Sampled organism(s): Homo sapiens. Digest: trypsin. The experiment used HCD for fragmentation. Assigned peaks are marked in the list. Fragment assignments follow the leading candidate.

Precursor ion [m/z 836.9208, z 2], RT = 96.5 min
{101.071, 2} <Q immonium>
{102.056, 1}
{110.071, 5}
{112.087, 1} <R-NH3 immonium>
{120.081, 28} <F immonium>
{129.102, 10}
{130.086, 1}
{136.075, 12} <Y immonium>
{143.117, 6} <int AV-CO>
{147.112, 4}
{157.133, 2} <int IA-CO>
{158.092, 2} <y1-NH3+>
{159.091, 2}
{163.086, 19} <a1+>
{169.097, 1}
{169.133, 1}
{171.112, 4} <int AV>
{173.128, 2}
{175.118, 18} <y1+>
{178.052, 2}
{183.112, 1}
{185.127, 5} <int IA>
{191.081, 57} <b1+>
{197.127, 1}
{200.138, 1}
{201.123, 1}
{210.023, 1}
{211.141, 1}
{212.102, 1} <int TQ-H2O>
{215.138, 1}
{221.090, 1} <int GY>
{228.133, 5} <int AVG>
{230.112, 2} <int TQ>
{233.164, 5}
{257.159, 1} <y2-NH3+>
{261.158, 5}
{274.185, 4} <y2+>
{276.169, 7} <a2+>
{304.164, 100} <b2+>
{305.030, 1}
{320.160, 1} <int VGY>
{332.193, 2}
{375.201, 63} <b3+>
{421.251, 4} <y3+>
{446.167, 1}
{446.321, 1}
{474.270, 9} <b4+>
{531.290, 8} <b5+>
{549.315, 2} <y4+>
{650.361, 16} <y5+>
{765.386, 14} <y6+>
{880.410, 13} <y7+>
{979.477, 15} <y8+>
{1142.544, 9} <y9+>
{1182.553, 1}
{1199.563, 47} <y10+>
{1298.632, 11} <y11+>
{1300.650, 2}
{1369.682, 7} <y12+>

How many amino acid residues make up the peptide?
Residues: 14.

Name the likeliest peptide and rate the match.
  [+43.0058]-FIAVGYVDDTQFVR 0.99

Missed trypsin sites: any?
No.

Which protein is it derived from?
HLA class I histocompatibility antigen, A alpha chain (HLA-A, P04439), residues 46 to 59.

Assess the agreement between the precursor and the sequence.
Against the calculated m/z of 836.9201, the error is +0.8 ppm.